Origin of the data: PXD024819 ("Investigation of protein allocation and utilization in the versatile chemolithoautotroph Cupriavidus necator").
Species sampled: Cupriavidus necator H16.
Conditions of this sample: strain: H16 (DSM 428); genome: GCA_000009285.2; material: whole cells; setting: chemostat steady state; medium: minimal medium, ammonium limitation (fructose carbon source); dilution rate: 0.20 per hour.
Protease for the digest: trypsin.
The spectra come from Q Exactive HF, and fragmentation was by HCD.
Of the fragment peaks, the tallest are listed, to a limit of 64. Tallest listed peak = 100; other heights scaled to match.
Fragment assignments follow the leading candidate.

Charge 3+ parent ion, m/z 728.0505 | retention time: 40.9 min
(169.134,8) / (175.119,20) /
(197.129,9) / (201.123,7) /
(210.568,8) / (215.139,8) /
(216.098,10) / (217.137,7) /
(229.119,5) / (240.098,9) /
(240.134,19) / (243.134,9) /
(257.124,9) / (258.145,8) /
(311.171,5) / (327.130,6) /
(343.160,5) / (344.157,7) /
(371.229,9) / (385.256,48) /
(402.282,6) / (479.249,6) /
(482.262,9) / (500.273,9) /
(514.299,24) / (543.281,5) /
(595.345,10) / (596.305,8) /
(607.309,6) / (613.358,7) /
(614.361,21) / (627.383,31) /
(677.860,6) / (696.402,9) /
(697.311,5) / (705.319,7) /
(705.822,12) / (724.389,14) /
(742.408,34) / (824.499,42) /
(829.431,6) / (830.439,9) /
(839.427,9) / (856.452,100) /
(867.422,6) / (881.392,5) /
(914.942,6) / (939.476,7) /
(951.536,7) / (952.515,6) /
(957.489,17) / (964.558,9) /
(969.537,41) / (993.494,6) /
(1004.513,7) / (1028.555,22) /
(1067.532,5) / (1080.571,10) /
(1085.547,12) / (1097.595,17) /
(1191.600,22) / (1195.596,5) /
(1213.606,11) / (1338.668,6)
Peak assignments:
175.119 → y1
385.256 → y3
514.299 → y4
627.383 → y5
856.452 → y7
969.537 → y8
1097.595 → y9
258.145 → b2
371.229 → b3
500.273 → b4
613.358 → b5
829.431 → b7
957.489 → b8
479.249 → b8++
1085.547 → b9
543.281 → b9++
1213.606 → b10
607.309 → b10++
1004.513 → b17++
839.427 → y7-NH3
952.515 → y8-NH3
1080.571 → y9-NH3
240.134 → b2-H2O
482.262 → b4-H2O
595.345 → b5-H2O
724.389 → b6-H2O
939.476 → b8-H2O
1067.532 → b9-H2O
1195.596 → b10-H2O
201.123 → int DL-CO
215.139 → int LE-CO
216.098 → int SQ
229.119 → int DL
243.134 → int LE
257.124 → int QQ
343.160 → int IND
344.157 → int SQQ
Putative IDs:
1) EKLELESQQQINDLEPIR | confident, 99%
PTMs: none
Precursor error: +0.9 ppm
Cleavages seen: 13 of 17
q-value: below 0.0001
Source protein: Type IV pilus biogenesis and competence protein PilQ (pilQ2, Q0K667)
Taxon: Cupriavidus necator
Stretches of unproven order: E1-K2, E6-S7, N12-D13, P16-I17